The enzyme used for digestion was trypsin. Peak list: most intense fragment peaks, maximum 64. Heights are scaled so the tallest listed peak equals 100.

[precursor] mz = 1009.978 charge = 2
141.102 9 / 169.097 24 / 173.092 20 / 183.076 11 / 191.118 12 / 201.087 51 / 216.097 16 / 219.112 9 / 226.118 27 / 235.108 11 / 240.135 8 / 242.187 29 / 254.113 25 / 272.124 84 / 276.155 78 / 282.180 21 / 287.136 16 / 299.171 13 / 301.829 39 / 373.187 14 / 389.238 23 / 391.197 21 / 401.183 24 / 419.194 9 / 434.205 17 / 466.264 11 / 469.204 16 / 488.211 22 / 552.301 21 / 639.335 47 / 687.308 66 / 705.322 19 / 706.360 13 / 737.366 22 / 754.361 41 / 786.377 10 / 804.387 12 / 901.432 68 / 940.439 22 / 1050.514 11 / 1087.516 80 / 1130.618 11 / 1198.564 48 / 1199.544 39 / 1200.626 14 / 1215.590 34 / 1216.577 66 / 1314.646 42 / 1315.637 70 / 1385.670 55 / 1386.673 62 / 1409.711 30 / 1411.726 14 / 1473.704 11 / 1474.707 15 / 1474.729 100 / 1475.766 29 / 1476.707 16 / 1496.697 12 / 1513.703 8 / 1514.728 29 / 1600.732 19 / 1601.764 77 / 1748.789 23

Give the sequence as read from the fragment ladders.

The precursor ion (m/z 1009.978, charge 2+) has a neutral mass of 2017.941 Da.

Here is the y series, read from the C-terminus and starting from water plus a proton (19.018):
y2 276.155: +257.137 = possibly E + K, or R + T (order not shown)
y3 389.238: +113.083 = L/I
y4 552.301: +163.063 = Y
y5 639.335: +87.034 = S
y6 754.361: +115.026 = D
y7 901.432: +147.071 = F
y8 1087.516: +186.084 = W
y10 1314.646: +227.130 = possibly A + R, or L/I + N, or Q + V (order not shown)
y11 1385.670: +71.024 = A
Step from the last y ion to MH+: 633.28 = residues left unassigned

b series | from N-terminus | start H+ (1.007):
b2 201.087: +200.080 = possibly A + E (order not shown)
b3 272.124: +71.037 = A
b4 419.194: +147.070 = F
b 705.322: +286.128 = residues left unassigned
b 804.387: +99.065 = V

From b 419.194, y 1385.670 and the neutral mass: 215.09 = possibly N + T, or Q + S (order not shown)
From b 804.387, y 1087.516 and the neutral mass: 128.05 = Q

Combined: <200.080>AF<215.09>AVQWFDSYL<257.137>. These steps give only the mass of each gap. Leu and Ile weigh the same, so both are written L.

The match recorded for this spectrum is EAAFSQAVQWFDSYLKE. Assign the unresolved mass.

200.080 Da is EA, whose residues add up to 200.080.
215.09 Da is SQ, whose residues add up to 215.091.
257.137 Da is KE, whose residues add up to 257.138.
The whole peptide comes to 2017.942 Da, against 2017.941 measured.

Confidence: 0.99
Interpreted peaks: 173.09 -> a2, 183.08 -> b2-H2O, 191.12 -> internal-AF-CO, 201.09 -> b2, 216.10 -> internal-SQ, 219.11 -> internal-AF, 235.11 -> internal-FS, 242.19 -> internal-LK, 254.11 -> b3-H2O, 272.12 -> b3, 276.16 -> y2, 287.14 -> internal-SQA, 299.17 -> internal-QAV, 389.24 -> y3, 391.20 -> a4, 401.18 -> b4-H2O, 419.19 -> b4, 434.21 -> internal-AFSQ, 488.21 -> b5-H2O, 552.30 -> y4, 639.34 -> y5, 687.31 -> b7-H2O, 705.32 -> b7, 754.36 -> y6, 786.38 -> b8-H2O, 804.39 -> b8, 901.43 -> y7, 1087.52 -> y8, 1314.65 -> y10, 1385.67 -> y11, 1386.67 -> y11 13C, 1496.70 -> y12-NH3